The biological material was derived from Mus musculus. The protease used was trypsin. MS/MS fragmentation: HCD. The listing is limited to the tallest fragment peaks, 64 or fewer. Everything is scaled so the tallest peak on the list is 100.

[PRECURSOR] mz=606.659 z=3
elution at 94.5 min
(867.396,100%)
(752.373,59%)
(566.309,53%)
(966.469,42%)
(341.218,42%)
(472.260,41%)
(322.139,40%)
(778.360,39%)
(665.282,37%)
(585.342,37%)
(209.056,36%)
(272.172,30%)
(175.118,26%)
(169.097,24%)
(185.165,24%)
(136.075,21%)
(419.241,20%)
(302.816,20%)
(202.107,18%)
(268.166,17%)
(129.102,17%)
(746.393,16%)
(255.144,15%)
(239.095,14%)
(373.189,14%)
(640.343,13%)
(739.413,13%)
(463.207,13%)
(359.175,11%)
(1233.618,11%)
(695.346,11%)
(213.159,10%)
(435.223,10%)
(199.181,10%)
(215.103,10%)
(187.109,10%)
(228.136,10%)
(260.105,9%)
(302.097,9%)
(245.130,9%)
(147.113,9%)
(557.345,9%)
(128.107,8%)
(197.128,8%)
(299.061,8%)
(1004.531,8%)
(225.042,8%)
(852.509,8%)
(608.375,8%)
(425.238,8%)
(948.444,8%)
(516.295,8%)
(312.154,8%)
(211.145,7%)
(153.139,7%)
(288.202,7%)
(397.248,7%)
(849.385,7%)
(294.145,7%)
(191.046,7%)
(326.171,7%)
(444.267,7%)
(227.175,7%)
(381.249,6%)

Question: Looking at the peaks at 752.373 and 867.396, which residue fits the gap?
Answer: That is a gap of 115.023, so it matches aspartate (D) (residue mass 115.027).

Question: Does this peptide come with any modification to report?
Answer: No reportable modification.

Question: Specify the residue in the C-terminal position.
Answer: Arginine, written R.

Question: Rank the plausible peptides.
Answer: LVQMIPAVVDGEFFPR
Confidence: 0.99

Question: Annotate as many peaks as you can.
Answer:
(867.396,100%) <y7>
(752.373,59%) <y6>
(566.309,53%) <y4>
(966.469,42%) <y8>
(341.218,42%) <b3>
(472.260,41%) <b4>
(322.139,40%) <none>
(778.360,39%) <none>
(665.282,37%) <none>
(585.342,37%) <b5>
(209.056,36%) <none>
(272.172,30%) <y2>
(175.118,26%) <y1>
(169.097,24%) <int(PA)>
(185.165,24%) <a2>
(136.075,21%) <none>
(419.241,20%) <y3>
(302.816,20%) <none>
(202.107,18%) <none>
(268.166,17%) <int(PAV)>
(129.102,17%) <none>
(746.393,16%) <none>
(255.144,15%) <y2-17>
(239.095,14%) <none>
(373.189,14%) <int(QMI)>
(640.343,13%) <none>
(739.413,13%) <none>
(463.207,13%) <none>
(359.175,11%) <int(VQM)>
(1233.618,11%) <y11>
(695.346,11%) <y5>
(213.159,10%) <b2>
(435.223,10%) <none>
(199.181,10%) <none>
(215.103,10%) <int(VD)>
(187.109,10%) <int(VD-28)>
(228.136,10%) <int(VQ)>
(260.105,9%) <int(QM)>
(302.097,9%) <int(DGE)>
(245.130,9%) <int(MI)>
(147.113,9%) <none>
(557.345,9%) <a5>
(128.107,8%) <none>
(197.128,8%) <none>
(299.061,8%) <none>
(1004.531,8%) <none>
(225.042,8%) <none>
(852.509,8%) <b8>
(608.375,8%) <none>
(425.238,8%) <none>
(948.444,8%) <none>
(516.295,8%) <none>
(312.154,8%) <none>
(211.145,7%) <int(IP)>
(153.139,7%) <none>
(288.202,7%) <none>
(397.248,7%) <none>
(849.385,7%) <y7-18>
(294.145,7%) <none>
(191.046,7%) <none>
(326.171,7%) <none>
(444.267,7%) <a4>
(227.175,7%) <none>
(381.249,6%) <int(IPAV)>

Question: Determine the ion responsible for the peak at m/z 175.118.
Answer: m/z 175.118 = y1; the last residue (R), charge 1+.